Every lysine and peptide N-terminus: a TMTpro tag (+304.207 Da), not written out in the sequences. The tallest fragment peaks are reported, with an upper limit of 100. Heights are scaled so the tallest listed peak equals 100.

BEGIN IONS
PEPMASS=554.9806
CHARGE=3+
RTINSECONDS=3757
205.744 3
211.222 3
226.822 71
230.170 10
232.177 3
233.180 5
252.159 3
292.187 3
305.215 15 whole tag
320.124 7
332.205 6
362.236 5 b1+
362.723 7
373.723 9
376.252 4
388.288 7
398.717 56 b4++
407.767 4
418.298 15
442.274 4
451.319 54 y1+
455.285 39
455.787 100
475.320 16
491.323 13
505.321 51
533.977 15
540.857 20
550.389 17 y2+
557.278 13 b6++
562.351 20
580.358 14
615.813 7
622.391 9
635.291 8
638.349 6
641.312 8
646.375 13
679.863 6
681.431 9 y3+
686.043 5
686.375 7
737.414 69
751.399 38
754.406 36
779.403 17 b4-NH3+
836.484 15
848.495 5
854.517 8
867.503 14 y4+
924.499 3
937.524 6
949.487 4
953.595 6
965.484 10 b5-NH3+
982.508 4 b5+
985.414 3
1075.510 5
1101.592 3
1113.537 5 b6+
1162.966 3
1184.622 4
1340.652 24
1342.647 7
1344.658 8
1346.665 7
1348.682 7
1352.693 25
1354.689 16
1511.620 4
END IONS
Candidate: GRYDWMVK
P(correct): 99%
Modified residues: only the fixed ones | Elemental formula: C64[13C]14H121N15[15N]4O18S | Monoisotopic mass: 1661.9209 Da | Precursor mass error: -0.5 ppm | Bond coverage: 5 of 7 | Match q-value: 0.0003 | Protein match: Putative cell surface protein (Bd2400, Q6MKJ0) | Position in protein: 652-659 | Stretches of unproven order: R2-D4

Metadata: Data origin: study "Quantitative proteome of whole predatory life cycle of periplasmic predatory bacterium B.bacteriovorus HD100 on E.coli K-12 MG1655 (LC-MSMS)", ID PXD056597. Organism: Bdellovibrio bacteriovorus HD100. Conditions of this sample: strain: HD100 and K-12 MG1655; material: cell pellet; genotype: wild type; medium: Ca/HEPES buffer. The proteins underwent trypsin digestion. These spectra were measured on Orbitrap Fusion Lumos.